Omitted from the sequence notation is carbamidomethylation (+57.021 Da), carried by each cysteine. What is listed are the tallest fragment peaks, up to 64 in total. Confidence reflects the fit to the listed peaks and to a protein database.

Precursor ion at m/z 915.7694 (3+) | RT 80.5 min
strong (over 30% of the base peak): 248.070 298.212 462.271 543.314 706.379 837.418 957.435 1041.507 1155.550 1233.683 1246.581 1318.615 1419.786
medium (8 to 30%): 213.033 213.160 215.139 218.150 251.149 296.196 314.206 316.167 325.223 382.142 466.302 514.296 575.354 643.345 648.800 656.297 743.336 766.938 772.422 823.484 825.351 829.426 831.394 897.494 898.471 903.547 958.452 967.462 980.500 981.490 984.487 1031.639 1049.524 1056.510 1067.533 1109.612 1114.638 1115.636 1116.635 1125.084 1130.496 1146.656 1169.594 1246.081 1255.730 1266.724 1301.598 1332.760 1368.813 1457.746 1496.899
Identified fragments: {"y5": 543.314, "y6": 706.379, "y7": 837.418, "y8": 984.487, "y9": 1041.507, "y10": 1155.550, "y11": 1318.615, "b2": 248.070, "y8-NH3": 967.462, "y11-NH3": 1301.598, "b12-H2O^2": 648.800, "int. PVK": 325.223}
Peptide matches:
#1 SCPVKPNDTLDSLYNGFMYPEGIK (fairly high)
PTMs: only the fixed ones | Chemical formula: C122H185N29O39S2 | Calculated monoisotopic mass: 2744.2826 Da | Bonds covered: 8 of 23 | Source protein: 10-formyltetrahydrofolate dehydrogenase (100119020, A0A7M7G7T3) | Position in protein: 154-177 | Organism: Nasonia vitripennis | Precursor neutral mass: 2744.286 Da | Order not fixed by the main ion series: S1-C2, P3-L13, P20-K24
Looks chimeric with: LALLSVSDKTNLLPFAK [z=2] - y2 218.150, b3 298.212, y4 462.271, y5 575.354, y10 1146.656, y11 1233.683, b12 1255.730, y12 1332.760, b13 1368.813, y13 1419.786

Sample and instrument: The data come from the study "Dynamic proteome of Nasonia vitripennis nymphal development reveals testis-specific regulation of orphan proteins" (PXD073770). Sample species: Nasonia vitripennis. The peptides come from proteins digested with trypsin. Which instrument? Q Exactive HF.